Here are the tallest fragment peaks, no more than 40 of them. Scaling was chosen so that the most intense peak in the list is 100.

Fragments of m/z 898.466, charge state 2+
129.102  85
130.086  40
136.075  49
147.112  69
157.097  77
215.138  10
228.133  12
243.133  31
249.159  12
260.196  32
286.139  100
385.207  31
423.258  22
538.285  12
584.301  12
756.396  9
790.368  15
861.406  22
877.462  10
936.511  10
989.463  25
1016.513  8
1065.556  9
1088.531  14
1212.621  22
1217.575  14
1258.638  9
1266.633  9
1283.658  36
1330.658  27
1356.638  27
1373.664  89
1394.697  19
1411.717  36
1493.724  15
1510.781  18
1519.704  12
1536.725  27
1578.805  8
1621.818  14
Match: (+43.01)-LEVQAFERIEDYIK
Probability: 0.99
Molecular formula: C81H126N20O26
Calculated mass: 1794.9152 Da
Bonds covered: 12 of 13
From protein: Calsequestrin-2 (CASQ2, O14958)
Neutral mass: 1794.917 Da
Residues whose order the peaks leave open: I9-E10
Peak labels:
- 147.112: y1+ +K
- 260.196: y2+ +I
- 423.258: y3+ +Y
- 538.285: y4+ +D
- 936.511: y7+ +RIE
- 1065.556: y8+ +E
- 1212.621: y9+ +F
- 1283.658: y10+ +A
- 1411.717: y11+ +Q
- 1510.781: y12+ +V
- 157.097: b1+ +(+43.01)-L
- 286.139: b2+ +E
- 385.207: b3+ +V
- 584.301: b5+ +QA
- 1016.513: b8+ +FER
- 1258.638: b10+ +IE
- 1373.664: b11+ +D
- 1536.725: b12+ +Y
- 130.086: y1-NH3+
- 1266.633: y10-NH3+
- 1394.697: y11-NH3+
- 1621.818: y13-H2O+
- 1356.638: b11-NH3+
- 1519.704: b12-NH3+
- 129.102: a1+
- 215.138: internal IE-CO
- 228.133: internal VQ
- 243.133: internal IE
- 136.075: Imm-Y

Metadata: organism=Homo sapiens. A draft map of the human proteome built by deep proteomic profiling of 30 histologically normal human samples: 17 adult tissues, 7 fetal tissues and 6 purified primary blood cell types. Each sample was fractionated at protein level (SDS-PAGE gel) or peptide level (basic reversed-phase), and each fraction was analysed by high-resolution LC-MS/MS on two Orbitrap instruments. Sample details: clinical group: histologically normal; time: fetal; material: heart; extract: basic reversed-phase peptide fractionation; method: basic reversed-phase fractionation, LTQ Orbitrap Elite; fraction: 06. The proteins were cleaved with trypsin. Fragment ions were generated by HCD.